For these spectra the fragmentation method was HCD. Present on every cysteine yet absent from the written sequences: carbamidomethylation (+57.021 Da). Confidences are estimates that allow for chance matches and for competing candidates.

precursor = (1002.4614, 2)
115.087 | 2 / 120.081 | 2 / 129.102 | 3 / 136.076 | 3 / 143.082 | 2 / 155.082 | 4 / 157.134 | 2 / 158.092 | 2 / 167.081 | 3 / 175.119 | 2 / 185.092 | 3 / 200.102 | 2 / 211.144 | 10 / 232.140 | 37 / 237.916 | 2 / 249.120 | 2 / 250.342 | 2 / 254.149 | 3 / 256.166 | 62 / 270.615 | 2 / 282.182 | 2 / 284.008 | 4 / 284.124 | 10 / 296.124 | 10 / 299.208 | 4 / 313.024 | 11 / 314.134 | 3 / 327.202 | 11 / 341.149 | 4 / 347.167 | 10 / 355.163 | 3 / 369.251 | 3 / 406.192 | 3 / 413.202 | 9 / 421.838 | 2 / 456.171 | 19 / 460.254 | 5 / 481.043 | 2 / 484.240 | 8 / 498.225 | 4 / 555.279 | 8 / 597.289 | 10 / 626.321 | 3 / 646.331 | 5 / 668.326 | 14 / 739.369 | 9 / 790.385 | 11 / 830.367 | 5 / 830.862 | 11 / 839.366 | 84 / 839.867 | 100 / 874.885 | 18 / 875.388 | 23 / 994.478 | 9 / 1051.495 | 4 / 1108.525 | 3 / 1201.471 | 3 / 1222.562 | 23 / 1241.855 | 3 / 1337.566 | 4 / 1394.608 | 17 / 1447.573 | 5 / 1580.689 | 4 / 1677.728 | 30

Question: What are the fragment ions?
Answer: y1 at 175.119, y2 at 232.140, y3 at 347.167, y4 at 460.254, y5 at 646.331, y7 at 790.385, y9 at 994.478, y10 at 1051.495, y11 at 1108.525, y13 at 1222.562, y15 at 1394.608, y17 at 1580.689, y18 at 1677.728, y18²⁺ at 839.366, y19²⁺ at 874.885, b2 at 143.082, b3 at 256.166, b4 at 327.202, y1-NH3 at 158.092, y18-H2O²⁺ at 830.367, y18-NH3²⁺ at 830.862, a2 at 115.087, a4 at 299.208, int. PG at 155.082, int. IAP at 282.182, int. PGE at 284.124, int. PGEG at 341.149, int. APGE at 355.163, int. PGEGD at 456.171, imm(F) at 120.081, y18²⁺ 13C at 839.867, y19²⁺ 13C at 875.388

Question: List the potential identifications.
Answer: AAIAPGEGDGGGGGFGSWLDGR
How sure: very high, 99%

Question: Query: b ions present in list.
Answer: b2, b3 and b4.

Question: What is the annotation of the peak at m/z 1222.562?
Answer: m/z 1222.562 is labelled y13, which refers to the last 13 residues (GGGGGFGSWLDGR), charge 1+.

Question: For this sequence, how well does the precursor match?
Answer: The m/z calculates to 1002.4639, so the error is -2.5 ppm.